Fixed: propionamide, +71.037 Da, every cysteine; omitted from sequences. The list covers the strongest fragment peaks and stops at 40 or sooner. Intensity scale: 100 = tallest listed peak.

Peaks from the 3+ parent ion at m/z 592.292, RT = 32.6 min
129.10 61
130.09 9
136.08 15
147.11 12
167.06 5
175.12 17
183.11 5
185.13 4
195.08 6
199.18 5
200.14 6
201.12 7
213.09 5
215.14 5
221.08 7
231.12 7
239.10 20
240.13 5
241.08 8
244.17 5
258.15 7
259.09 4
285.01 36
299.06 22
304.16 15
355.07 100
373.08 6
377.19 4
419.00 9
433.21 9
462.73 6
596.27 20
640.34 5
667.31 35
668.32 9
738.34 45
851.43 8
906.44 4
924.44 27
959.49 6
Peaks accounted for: 175.12 = y1, 304.16 = y2, 433.21 = y3, 596.27 = y4, 667.31 = y5, 738.34 = y6, 851.43 = y7, 924.44 = b8, 462.73 = b8^2, 377.19 = b3-H2O, 906.44 = b8-H2O, 136.08 = immonium Y
Hits:
1) KHEAIETDIAAYEER	0.99
Elemental formula: C76H119N21O28 | Explained intensity: 35% | Cleavages seen: 7 of 14 | Measured neutral mass: 1773.854 Da | Order not fixed by the main ion series: K1-D8

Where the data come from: Derived from Homo sapiens. Conditions of this sample: material: primary hepatic stellate cells; treatment: vehicle (PBS); time: 1 h; extract: anti-His tag co-immunoprecipitation. Enzyme used for proteolysis: trypsin. Measured on Orbitrap Fusion (HCD).